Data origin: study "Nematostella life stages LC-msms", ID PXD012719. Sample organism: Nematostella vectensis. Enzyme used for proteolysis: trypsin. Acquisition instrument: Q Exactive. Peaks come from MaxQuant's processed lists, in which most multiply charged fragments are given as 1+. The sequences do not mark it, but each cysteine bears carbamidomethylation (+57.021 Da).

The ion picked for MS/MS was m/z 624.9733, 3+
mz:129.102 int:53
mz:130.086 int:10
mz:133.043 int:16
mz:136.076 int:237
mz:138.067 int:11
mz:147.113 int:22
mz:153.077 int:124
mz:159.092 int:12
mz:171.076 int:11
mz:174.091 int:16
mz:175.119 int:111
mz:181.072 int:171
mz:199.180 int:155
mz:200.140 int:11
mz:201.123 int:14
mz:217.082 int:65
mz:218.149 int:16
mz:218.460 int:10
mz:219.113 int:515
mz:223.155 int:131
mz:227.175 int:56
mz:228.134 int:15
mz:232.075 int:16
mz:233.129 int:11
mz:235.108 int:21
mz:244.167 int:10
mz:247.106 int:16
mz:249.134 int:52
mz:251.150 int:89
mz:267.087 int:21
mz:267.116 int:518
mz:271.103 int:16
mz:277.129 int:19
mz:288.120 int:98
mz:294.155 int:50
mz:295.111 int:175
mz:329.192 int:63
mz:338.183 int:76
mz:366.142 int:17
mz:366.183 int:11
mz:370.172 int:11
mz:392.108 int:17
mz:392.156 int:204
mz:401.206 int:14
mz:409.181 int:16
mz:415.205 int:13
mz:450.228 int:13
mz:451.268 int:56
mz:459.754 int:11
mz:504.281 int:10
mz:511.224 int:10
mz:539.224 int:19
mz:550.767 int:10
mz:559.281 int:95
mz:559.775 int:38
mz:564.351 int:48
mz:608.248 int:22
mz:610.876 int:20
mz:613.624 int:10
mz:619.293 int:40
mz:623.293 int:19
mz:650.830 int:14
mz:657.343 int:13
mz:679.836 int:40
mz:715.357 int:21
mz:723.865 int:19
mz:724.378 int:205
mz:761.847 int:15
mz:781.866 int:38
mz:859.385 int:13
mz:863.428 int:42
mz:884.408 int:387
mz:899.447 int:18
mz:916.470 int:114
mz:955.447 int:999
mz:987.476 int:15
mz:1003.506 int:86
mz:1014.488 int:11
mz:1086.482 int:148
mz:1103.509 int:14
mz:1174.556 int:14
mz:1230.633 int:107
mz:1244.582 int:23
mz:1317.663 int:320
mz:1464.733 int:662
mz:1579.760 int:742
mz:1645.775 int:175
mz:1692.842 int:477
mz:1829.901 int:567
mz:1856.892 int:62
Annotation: 175.12 is y1 | 329.19 is y3 | 916.47 is y9 | 1003.51 is y10 | 559.28 is y11++ | 1230.63 is y12 | 1317.66 is y13 | 1464.73 is y14 | 1579.76 is y15 | 1692.84 is y16 | 181.07 is b1 | 294.16 is b2 | 409.18 is b3 | 899.45 is y9-NH3 | 450.23 is y9-NH3++ | 550.77 is y11-NH3++ | 723.87 is y14-H2O++ | 781.87 is y15-NH3++ | 153.08 is a1 | 619.29 is p-NH3+++ | 136.08 is immonium Y
ID: [Carbamyl]-HIDFSLNSPYGGGRPGR
Conf.: 80%
Measured neutral mass: 1871.898 Da